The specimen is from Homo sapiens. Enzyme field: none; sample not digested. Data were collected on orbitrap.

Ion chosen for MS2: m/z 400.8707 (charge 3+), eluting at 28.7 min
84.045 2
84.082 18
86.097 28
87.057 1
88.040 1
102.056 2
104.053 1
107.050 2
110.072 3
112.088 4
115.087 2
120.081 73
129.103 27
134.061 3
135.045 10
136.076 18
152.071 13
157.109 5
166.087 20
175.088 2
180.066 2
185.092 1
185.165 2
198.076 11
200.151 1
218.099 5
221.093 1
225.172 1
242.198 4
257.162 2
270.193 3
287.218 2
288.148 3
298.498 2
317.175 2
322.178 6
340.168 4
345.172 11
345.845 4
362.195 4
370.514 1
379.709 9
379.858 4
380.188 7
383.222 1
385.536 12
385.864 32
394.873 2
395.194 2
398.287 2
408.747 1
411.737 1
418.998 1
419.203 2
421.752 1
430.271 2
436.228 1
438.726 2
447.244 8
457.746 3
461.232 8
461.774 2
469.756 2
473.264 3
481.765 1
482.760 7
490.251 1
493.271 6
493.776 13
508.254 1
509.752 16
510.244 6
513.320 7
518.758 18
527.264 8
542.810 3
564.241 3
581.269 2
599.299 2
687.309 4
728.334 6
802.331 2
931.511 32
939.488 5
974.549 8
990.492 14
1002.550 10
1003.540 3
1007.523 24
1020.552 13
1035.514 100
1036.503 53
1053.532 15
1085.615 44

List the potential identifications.
RMGKERYNF
Match confidence: 99%

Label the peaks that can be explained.
1035.514 b8 | 120.081 F immonium | 1007.523 a8 | 166.087 y1 | 84.082 K-NH3 immonium | 136.076 Y immonium | 509.752 b8-NH3 2+ | 345.172 b3 | 379.709 b6 2+ | 461.232 b7 2+ | 728.334 y5 | 112.088 R-NH3 immonium | 288.148 b2 | 473.264 b4 | 317.175 a3 | 84.045 E-H2O immonium | 395.194 parent-NH3 3+ | 102.056 E immonium | 599.299 y4 | 104.053 M immonium

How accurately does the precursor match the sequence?
The mass error is +2.8 ppm, as the calculated m/z is 400.8696.

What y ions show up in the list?
y1, y4 and y5.